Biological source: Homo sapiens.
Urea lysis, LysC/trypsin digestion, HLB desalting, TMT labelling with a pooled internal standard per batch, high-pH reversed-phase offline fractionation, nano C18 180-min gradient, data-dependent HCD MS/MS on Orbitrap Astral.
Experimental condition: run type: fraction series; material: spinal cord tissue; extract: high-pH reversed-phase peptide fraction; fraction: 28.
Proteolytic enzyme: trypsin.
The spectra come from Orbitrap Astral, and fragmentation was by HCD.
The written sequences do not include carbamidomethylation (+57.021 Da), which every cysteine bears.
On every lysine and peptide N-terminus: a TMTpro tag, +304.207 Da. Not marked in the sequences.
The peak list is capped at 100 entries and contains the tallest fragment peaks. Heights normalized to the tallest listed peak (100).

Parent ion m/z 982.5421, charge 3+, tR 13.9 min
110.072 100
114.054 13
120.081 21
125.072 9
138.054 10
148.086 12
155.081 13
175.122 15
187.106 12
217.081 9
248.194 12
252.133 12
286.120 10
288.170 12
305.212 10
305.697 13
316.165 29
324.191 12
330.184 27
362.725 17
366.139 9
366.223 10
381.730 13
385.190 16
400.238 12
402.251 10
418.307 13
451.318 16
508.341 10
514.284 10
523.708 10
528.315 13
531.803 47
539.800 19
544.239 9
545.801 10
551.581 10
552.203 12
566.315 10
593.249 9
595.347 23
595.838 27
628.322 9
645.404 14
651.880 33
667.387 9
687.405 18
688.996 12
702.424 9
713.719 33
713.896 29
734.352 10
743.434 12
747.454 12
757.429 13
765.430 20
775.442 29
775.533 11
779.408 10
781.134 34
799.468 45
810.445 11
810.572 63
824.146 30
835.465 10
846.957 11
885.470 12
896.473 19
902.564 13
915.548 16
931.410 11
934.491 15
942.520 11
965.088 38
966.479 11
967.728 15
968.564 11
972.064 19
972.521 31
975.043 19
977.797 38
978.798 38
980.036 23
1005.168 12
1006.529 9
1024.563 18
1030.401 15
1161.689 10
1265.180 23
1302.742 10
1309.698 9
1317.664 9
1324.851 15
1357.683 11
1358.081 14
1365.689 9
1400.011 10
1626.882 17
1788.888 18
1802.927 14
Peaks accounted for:
imm. H: 110.072
imm. F: 120.081
intact tag: 305.212
int. PAF: 316.165
y5^2: 400.238
y1: 451.318
y2: 508.341
int. PAFVL: 528.315
b7^2: 545.801
b8^2: 595.347
y3: 645.404
b9^2: 651.880
b10^2: 687.405
y4: 702.424
b4-18: 757.429
b4: 775.442
y5: 799.468
b16^2: 1024.563
b9: 1302.742
Peptide: FHSVPAFVLATDLMVDVPGHGK (99%)
Modified residues: only the fixed ones; Formula: C124[13C]14H215N29[15N]4O35S; Intensity explained: 25%; Backbone bonds with an ion: 11 of 21; Organism: Homo sapiens; Order taken from the database: F1-V4, P5-F7, T11-D16